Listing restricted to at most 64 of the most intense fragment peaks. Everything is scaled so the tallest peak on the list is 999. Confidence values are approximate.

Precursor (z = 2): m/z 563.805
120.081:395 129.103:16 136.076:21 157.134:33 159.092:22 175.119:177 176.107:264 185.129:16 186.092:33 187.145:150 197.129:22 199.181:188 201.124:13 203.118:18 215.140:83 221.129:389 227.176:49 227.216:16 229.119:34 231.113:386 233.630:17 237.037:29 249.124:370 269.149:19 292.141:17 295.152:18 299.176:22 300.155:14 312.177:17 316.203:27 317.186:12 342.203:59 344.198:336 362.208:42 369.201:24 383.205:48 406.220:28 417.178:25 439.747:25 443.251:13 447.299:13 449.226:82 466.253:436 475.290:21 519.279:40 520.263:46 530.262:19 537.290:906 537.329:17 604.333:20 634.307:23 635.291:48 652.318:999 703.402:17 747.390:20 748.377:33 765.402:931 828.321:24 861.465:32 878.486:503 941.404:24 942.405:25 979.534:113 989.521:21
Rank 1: FTIIDAPGHR, probability 99%
Modified residues: none
Theoretical neutral mass: 1125.5931 Da
Cleavages seen: 9 of 9
Protein: Elongation factor 1-alpha (eef1a1l3, Q7ZWA1)
Measured neutral mass: 1125.595 Da
Peptide ends: one end was not made by the enzyme
Order taken from the database: none
Identified fragments: 652.318 y6; 765.402 y7; 537.290 y5; 878.486 y8; 466.253 y4; 120.081 imm. F; 221.129 a2; 231.113 b2-H2O; 249.124 b2; 344.198 b3-H2O; 199.181 internal II-CO; 175.119 y1; 187.145 internal TI-CO; 979.534 y9; 215.140 internal TI; 449.226 y4-NH3; 342.203 internal IID; 227.176 internal II; 383.205 y7 2+; 635.291 y6-NH3; 520.263 y5-NH3; 362.208 b3; 229.119 internal ID; 748.377 y7-NH3; 861.465 y8-NH3; 439.747 y8 2+; 369.201 y3; 634.307 y6-H2O; 197.129 internal TI-H2O; 475.290 b4; 747.390 y7-H2O; 269.149 y5 2+; 295.152 y2-NH3; 312.177 y2; 292.141 internal PGH; 300.155 internal IDA; 443.251 internal TIID; 201.124 internal ID-CO; 447.299 a4

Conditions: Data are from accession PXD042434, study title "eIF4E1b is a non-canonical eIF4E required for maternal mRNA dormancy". The origin of the sample is Danio rerio. Anti-GFP agarose immunoprecipitation from oocyte or embryo lysates, on-bead tryptic digestion; nanoLC (PepMap C18, 120 min gradient) on Orbitrap Exploris 480 or Orbitrap Eclipse with FAIMS, data-dependent acquisition. Protein cleavage by trypsin. Ions fragmented via HCD.